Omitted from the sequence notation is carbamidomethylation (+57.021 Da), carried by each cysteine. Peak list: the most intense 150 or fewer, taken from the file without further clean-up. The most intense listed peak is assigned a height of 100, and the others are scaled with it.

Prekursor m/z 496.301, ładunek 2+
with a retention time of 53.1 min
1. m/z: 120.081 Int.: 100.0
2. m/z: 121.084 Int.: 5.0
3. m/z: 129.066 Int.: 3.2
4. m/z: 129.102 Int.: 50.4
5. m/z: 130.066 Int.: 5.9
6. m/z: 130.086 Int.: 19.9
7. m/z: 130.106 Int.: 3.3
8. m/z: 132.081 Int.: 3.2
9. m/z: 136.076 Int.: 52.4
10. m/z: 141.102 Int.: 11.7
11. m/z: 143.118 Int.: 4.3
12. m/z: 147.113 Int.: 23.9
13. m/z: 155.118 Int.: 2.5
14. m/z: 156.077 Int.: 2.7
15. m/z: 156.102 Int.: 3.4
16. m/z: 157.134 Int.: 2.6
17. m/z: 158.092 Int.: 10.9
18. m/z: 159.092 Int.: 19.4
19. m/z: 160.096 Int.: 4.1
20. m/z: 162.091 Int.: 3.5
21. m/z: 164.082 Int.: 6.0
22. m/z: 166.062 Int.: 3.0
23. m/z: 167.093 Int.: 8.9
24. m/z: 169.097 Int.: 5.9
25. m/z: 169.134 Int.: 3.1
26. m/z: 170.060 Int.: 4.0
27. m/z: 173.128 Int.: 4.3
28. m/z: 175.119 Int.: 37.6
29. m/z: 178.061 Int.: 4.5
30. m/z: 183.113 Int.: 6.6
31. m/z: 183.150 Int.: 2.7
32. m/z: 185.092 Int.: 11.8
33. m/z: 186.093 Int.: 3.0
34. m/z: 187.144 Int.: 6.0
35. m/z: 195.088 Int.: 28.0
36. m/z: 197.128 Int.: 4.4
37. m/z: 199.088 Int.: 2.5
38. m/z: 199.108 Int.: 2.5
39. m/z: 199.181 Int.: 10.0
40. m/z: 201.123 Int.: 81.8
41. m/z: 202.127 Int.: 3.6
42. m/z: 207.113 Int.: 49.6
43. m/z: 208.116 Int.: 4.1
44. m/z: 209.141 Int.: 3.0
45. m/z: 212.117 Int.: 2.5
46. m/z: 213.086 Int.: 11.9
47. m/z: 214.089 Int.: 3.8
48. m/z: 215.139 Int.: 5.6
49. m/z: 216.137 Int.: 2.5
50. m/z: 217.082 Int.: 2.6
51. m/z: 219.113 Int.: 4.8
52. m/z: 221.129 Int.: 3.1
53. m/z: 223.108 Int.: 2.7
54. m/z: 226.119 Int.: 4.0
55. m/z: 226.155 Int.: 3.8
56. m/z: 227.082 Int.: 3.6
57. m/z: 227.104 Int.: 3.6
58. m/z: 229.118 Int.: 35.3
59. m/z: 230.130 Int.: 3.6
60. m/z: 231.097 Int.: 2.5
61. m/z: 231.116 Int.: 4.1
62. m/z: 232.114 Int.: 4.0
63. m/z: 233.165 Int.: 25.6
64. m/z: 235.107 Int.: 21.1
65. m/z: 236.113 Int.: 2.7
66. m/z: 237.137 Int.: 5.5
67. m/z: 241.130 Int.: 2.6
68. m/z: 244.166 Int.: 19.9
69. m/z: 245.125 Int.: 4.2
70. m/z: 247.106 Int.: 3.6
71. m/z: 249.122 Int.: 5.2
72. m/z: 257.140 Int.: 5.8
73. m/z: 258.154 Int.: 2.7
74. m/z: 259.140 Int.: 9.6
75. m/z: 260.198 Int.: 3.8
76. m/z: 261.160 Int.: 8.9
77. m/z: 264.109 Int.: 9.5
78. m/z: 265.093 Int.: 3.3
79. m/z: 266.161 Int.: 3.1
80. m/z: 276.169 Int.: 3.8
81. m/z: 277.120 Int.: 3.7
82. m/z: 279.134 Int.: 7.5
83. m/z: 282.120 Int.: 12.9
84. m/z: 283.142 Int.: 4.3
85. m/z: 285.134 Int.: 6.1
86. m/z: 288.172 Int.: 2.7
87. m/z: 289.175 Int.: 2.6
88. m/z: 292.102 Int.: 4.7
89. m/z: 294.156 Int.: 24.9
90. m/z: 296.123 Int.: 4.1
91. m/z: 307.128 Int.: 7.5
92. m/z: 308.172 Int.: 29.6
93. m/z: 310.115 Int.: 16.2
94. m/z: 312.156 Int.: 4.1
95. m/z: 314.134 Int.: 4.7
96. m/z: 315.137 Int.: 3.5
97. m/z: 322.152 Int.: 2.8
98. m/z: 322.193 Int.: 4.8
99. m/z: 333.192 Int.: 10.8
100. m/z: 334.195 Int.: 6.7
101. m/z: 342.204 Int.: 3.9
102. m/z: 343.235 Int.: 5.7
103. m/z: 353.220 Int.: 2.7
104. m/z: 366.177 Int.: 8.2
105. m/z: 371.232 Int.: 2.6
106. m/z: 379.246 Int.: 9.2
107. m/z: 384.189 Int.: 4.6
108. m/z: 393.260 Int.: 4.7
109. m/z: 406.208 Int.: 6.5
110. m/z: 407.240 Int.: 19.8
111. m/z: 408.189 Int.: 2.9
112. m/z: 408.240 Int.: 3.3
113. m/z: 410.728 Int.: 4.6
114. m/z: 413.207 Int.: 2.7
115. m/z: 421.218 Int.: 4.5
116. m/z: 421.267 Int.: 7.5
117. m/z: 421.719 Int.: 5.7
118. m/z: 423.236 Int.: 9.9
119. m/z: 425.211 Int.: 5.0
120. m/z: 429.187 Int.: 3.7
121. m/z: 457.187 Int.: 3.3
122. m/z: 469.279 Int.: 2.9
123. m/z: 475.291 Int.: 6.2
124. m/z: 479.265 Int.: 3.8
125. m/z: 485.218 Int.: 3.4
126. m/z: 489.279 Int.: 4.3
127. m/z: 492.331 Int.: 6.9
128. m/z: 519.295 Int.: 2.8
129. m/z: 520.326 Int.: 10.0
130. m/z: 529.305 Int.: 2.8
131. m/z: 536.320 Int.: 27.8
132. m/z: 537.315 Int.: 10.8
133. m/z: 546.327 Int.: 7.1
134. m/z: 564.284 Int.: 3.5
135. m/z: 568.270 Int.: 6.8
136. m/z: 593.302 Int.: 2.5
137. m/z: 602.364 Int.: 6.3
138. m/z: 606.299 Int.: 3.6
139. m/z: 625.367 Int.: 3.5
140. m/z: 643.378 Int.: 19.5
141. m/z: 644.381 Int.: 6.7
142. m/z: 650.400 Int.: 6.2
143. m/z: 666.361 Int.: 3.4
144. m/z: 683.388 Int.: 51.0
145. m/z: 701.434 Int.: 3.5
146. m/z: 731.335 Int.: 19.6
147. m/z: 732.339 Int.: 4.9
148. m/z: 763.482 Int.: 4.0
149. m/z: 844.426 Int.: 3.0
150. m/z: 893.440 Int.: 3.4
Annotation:
m/z 129.102: y1-H2O
m/z 130.086: y1-NH3
m/z 130.106: y1-H2O+i
m/z 147.113: y1
m/z 201.123: a2
m/z 202.127: a2+i
m/z 226.155: y2-H2O
m/z 229.118: b2
m/z 244.166: y2
m/z 342.204: b3
m/z 343.235: y3
m/z 537.315: y5
m/z 650.400: y6
m/z 763.482: y7
Call: DLLIGHVPK (0.99)
Modified residues: none
Chemical formula: C46H78N12O12
Theoretical neutral mass: 990.5862 Da
Matched intensity: 19%
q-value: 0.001
Protein match: PolyA polymerase family protein (TDE_1726, Q73LY6)
Taxon: Treponema denticola
Observed mass: 990.587 Da

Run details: Sample from Treponema denticola ATCC 35405. Sample conditions: strain: ATCC 35405. Proteolytic enzyme: trypsin. For these measurements the instrument was Q Exactive.